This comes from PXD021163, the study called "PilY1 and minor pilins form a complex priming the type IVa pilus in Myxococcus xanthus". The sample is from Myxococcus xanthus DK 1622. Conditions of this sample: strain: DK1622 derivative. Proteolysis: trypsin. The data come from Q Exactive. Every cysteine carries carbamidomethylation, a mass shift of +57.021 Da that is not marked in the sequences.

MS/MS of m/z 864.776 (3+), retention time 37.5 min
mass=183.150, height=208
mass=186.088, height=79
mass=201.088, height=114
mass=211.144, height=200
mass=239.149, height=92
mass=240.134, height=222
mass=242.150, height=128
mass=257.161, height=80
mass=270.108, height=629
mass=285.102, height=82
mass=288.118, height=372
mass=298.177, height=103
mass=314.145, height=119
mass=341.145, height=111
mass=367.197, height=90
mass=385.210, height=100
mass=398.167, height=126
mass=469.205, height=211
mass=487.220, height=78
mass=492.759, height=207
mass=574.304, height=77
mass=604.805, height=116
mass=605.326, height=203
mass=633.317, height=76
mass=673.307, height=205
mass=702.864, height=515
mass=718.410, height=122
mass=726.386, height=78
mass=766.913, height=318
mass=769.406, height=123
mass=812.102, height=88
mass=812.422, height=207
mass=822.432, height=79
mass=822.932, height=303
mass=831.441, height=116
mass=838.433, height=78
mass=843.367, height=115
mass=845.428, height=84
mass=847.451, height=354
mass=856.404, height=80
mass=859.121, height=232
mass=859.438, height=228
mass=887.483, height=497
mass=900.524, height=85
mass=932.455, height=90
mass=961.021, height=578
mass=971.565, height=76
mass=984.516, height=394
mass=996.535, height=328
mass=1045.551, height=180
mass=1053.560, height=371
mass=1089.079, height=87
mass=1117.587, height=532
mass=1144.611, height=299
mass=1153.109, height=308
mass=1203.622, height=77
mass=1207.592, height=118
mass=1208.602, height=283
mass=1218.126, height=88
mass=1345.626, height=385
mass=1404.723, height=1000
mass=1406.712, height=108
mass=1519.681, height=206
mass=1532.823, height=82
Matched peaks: y5+ = 605.33 | y6+ +L = 718.41 | y7+ +E = 847.45 | y8+ +H = 984.52 | y8++ = 492.76 | y10+ +SH = 1208.60 | y10++ = 604.81 | y12+ +PV = 1404.72 | y12++ = 702.86 | y13+ +K = 1532.82 | y13++ = 766.91 | y15++ +IQ = 887.48 | y16++ +F = 961.02 | y17++ +A = 996.54 | y18++ +N = 1053.56 | y19++ +A = 1089.08 | y20++ +G = 1117.59 | y21++ +A = 1153.11 | b3+ +GTE = 288.12 | b6+ +AGA = 487.22 | b10+ = 932.46 | y2-NH3+ = 257.16 | y14-NH3++ = 822.43 | b3-H2O+ = 270.11 | b4-H2O+ = 341.15 | b5-H2O+ = 398.17 | b6-H2O+ = 469.21 | internal AN = 186.09 | internal EA = 201.09 | internal IQ = 242.15 | internal AGAN = 314.15
Proposed peptide: GTEAGANAFIQKPVSHHELTETVR
Confidence in the match: near certain, 99%
Formula: C112H178N34O37
Theoretical neutral mass: 2591.3092 Da
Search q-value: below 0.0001
Protein's organism: Myxococcus xanthus
Measured neutral mass: 2591.306 Da